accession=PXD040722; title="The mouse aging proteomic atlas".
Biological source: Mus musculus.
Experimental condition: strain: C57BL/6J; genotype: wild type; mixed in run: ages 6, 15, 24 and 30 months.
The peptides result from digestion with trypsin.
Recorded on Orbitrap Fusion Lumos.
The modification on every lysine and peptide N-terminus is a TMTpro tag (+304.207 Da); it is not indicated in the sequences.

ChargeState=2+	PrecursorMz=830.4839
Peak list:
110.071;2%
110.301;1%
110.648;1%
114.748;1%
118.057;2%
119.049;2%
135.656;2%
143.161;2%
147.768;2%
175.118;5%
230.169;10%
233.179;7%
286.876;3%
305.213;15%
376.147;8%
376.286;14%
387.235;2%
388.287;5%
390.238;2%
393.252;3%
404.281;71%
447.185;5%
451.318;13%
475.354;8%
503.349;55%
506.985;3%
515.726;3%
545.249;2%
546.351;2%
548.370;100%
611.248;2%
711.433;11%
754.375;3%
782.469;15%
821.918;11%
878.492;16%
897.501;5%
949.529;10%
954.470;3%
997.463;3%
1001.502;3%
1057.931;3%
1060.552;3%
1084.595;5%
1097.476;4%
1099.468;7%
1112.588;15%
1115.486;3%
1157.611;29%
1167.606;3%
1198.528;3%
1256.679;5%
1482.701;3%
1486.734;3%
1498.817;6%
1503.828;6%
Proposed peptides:
#1 VVPYDAYPK: 99%
Molecular formula: C67[13C]14H124N12[15N]4O20
Precursor error: +0.2 ppm
Backbone bonds with an ion: 8 of 8
Organism: Mus musculus
Neutral mass: 1658.953 Da
Peptide ends: one end was not made by the enzyme
Order taken from the database: none
Labelled peaks:
  451.318 y1 +K
  548.370 y2 +P
  711.433 y3 +Y
  782.469 y4 +A
  897.501 y5 +D
  1060.552 y6 +Y
  1157.611 y7 +P
  1256.679 y8 +V
  404.281 b1 +V
  503.349 b2 +V
  878.492 b5 +PYD
  949.529 b6 +A
  1112.588 b7 +Y
  376.286 a1
  475.354 a2
  1084.595 a7
  376.147 int(PYD)
  447.185 int(PYDA)
  305.213 tag ion